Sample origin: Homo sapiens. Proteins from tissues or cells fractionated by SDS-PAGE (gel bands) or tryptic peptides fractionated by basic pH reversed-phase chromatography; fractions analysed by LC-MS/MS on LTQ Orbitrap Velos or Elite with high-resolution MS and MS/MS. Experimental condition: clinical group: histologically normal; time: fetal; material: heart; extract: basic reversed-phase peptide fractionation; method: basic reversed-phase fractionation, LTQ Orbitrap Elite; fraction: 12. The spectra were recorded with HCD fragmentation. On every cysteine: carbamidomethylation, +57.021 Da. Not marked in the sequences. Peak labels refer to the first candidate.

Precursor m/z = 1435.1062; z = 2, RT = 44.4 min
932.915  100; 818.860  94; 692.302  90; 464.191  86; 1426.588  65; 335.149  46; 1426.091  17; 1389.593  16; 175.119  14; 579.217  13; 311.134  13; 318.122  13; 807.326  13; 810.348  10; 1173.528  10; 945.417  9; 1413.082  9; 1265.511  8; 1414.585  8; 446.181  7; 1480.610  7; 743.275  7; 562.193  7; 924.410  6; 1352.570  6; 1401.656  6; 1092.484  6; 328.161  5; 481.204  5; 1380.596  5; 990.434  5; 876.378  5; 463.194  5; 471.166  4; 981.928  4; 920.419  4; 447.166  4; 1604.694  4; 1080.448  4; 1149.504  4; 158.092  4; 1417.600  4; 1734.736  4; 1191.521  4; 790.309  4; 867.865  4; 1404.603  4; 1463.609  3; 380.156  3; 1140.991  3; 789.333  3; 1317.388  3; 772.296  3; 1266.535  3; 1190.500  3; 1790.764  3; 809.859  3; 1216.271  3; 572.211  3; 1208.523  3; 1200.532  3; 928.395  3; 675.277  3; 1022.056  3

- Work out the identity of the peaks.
  * 175.119 = y1+
* 335.149 = y2+
* 464.191 = y3+
* 579.217 = y4+
* 692.302 = y5+
* 807.326 = y6+
* 920.419 = y7+
* 1080.448 = y8+
* 1208.523 = y9+
* 1265.511 = y10+
* 1352.570 = y11+
* 1480.610 = y12+
* 818.860 = y13++
* 876.378 = y14++
* 932.915 = y15++
* 990.434 = y16++
* 1092.484 = y18++
* 1149.504 = y19++
* 311.134 = b3+
* 471.166 = b4+
* 572.211 = b5+
* 743.275 = b7+
* 1389.593 = b12+
* 1604.694 = b14+
* 158.092 = y1-NH3+
* 318.122 = y2-NH3+
* 446.181 = y3-H2O+
* 447.166 = y3-NH3+
* 562.193 = y4-NH3+
* 675.277 = y5-NH3+
* 789.333 = y6-H2O+
* 790.309 = y6-NH3+
* 1190.500 = y9-H2O+
* 1463.609 = y12-NH3+
* 809.859 = y13-H2O++
* 810.348 = y13-NH3++
* 1734.736 = y14-NH3+
* 867.865 = y14-NH3++
* 924.410 = y15-NH3++
* 981.928 = y16-NH3++
* 1140.991 = y19-NH3++
* 1191.521 = y20-NH3++
* 1426.091 = parent-H2O++
* 1426.588 = parent-NH3++

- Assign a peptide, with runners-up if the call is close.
  1) [-17.0265]-QAQCTNGFDLDRQSGQCLDIDECR (0.99)

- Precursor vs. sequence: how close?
  The calculated m/z comes out at 1435.1003, for an error of +4.1 ppm.

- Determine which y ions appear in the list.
  y1, y2, y3, y4, y5, y6, y7, y8, y9, y10, y11, y12, y13, y14, y15, y16, y18 and y19.

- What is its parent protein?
  Fibulin-5 (FBLN5, Q9UBX5), residues 24 to 47.